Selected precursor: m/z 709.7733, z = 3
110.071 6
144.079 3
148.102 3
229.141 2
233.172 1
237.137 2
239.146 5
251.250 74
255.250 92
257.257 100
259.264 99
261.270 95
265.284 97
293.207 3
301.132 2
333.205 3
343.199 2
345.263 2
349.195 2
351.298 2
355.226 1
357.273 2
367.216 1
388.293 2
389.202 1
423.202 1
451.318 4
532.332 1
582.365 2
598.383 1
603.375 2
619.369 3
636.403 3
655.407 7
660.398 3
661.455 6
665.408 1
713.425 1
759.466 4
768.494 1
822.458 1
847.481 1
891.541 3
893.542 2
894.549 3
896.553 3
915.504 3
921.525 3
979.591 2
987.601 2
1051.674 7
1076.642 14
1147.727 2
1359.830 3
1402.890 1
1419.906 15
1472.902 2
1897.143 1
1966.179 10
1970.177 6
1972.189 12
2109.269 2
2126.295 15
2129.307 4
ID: [TMTpro]-LNSK[TMTpro]PPNIGFK[TMTpro] - 0.90
Theoretical neutral mass: 2126.3033 Da
Mass error: -2.5 ppm
Share of listed intensity explained: 6%
Cleavages seen: 8 of 10
Labelled peaks:
110.071 6 n/a
144.079 3 n/a
148.102 3 n/a
229.141 2 n/a
233.172 1 n/a
237.137 2 n/a
239.146 5 n/a
251.250 74 n/a
255.250 92 n/a
257.257 100 n/a
259.264 99 n/a
261.270 95 n/a
265.284 97 n/a
293.207 3 n/a
301.132 2 n/a
333.205 3 n/a
343.199 2 n/a
345.263 2 n/a
349.195 2 n/a
351.298 2 n/a
355.226 1 n/a
357.273 2 n/a
367.216 1 n/a
388.293 2 n/a
389.202 1 n/a
423.202 1 n/a
451.318 4 y1
532.332 1 b2
582.365 2 n/a
598.383 1 y2
603.375 2 n/a
619.369 3 b3
636.403 3 n/a
655.407 7 y3
660.398 3 n/a
661.455 6 n/a
665.408 1 n/a
713.425 1 n/a
759.466 4 n/a
768.494 1 y4
822.458 1 n/a
847.481 1 n/a
891.541 3 n/a
893.542 2 n/a
894.549 3 n/a
896.553 3 n/a
915.504 3 n/a
921.525 3 n/a
979.591 2 y6
987.601 2 n/a
1051.674 7 b4
1076.642 14 y7
1147.727 2 n/a
1359.830 3 b7
1402.890 1 n/a
1419.906 15 n/a
1472.902 2 b8
1897.143 1 n/a
1966.179 10 n/a
1970.177 6 n/a
1972.189 12 n/a
2109.269 2 n/a
2126.295 15 n/a
2129.307 4 n/a

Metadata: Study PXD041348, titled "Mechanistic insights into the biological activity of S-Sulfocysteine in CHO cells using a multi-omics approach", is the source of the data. The specimen is from Cricetulus griseus. Sample conditions: run type: fraction series; strain: CHO-K1 GS; material: cells; extract: tryptic peptides, high pH reversed-phase fraction; fraction: fraction 4. Digestion: trypsin. The mass spectrometer was timsTOF Pro.